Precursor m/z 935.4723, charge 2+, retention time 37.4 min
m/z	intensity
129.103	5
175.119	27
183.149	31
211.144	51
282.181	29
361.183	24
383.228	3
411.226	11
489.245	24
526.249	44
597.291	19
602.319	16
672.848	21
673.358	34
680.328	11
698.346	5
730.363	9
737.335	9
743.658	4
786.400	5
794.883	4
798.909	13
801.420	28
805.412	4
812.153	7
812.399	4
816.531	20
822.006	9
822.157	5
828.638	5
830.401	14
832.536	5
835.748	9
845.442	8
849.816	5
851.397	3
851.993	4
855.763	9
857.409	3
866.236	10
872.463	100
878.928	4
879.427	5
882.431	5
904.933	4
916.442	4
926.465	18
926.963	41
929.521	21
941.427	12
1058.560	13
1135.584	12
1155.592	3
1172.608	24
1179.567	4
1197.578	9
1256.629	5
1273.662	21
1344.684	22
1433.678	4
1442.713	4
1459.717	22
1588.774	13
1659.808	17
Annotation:
  175.119 y1 +R
  361.183 y3 +GE
  489.245 y4 +Q
  602.319 y5 +L
  673.358 y6 +A
  801.420 y7 +Q
  929.521 y8 +K
  1058.560 y9 +E
  1172.608 y10 +N
  1273.662 y11 +T
  1344.684 y12 +A
  672.848 y12(2+)
  1459.717 y13 +D
  730.363 y13(2+)
  1588.774 y14 +E
  794.883 y14(2+)
  1659.808 y15 +A
  830.401 y15(2+)
  211.144 b2 +[+26.0157]-LA
  282.181 b3 +A
  411.226 b4 +E
  526.249 b5 +D
  597.291 b6 +A
  698.346 b7 +T
  941.427 b9 +NE
  1197.578 b11 +KQ
  1155.592 y10-NH3
  1256.629 y11-NH3
  1442.713 y13-NH3
  857.409 y16-NH3(2+)
  680.328 b7-H2O
  1179.567 b11-H2O
  183.149 a2
  383.228 a4
  926.465 parent-H2O(2+)
  926.963 parent-NH3(2+)
Peptide candidates:
#1 [+26.0157]-LAAEDATNEKQALQGER (80%)
Measured neutral mass: 1868.930 Da

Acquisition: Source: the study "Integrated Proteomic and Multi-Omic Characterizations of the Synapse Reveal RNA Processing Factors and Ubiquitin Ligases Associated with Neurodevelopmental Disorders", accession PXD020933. Species listed for the study: Homo sapiens and Mus musculus. The sample: strain: hiPSC-derived induced neurons; material: induced neurons; time: 3 weeks; extract: postsynaptic density fraction. The proteins were cleaved with trypsin. These are HCD spectra acquired on Q Exactive.